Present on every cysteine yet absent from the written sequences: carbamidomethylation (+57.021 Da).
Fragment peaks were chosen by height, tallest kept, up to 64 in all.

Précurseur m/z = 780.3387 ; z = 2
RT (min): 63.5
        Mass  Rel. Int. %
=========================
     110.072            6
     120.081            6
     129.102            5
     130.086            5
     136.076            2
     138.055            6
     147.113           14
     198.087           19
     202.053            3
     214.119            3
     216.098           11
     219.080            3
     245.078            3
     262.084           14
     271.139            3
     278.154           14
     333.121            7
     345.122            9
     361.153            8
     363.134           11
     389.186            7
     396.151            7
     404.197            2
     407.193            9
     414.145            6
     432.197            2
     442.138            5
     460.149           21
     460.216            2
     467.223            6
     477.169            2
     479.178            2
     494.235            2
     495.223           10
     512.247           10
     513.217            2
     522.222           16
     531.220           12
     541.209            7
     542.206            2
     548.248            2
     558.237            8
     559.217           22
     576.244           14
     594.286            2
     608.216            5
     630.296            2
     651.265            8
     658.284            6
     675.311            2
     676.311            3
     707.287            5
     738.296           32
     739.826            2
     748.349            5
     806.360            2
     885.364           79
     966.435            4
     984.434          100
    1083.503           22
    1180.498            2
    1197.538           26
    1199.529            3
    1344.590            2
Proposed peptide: GSAM[Oxidation]NVVFSEDEMK
Probability correct: 99%
Theoretical neutral mass: 1558.6643 Da
Precursor mass error: -1.0 ppm
Bonds covered: 11 of 13
Protein: Carbamoyl-phosphate synthase [ammonia], mitochondrial (CPS1, P31327)
Residues: 1136-1149
Neutral mass: 1558.663 Da
Order not shown by the fragments: G1-A3
Explained peaks: Imm-F at 120.08; y1-H2O at 129.10; y1-NH3 at 130.09; y1 at 147.11; b3-H2O at 198.09; NV internal at 214.12; b3 at 216.10; AM[Oxidation] internal at 219.08; ED internal at 245.08; M[Oxidation]N internal at 262.08; y2 at 278.15; AM[Oxidation]N internal at 333.12; b4-H2O at 345.12; M[Oxidation]NV internal at 361.15; b4 at 363.13; y3-H2O at 389.19; y3 at 407.19; b5-NH3 at 460.15; FSED internal at 479.18; b6-CH4SO at 512.25; y4 at 522.22; a6 at 548.25; b6-H2O at 558.24; b6-NH3 at 559.22; b6 at 576.24; y5 at 651.27; b7-NH3 at 658.28; b7 at 675.31; y6 at 738.30; y7 at 885.36; y8 at 984.43; y9 at 1083.50; y10 at 1197.54; y11 at 1344.59

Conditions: The sample originates from Homo sapiens. Recorded for this sample: method: Q Exactive, LC-MS/MS. Fragmentation was carried out by HCD.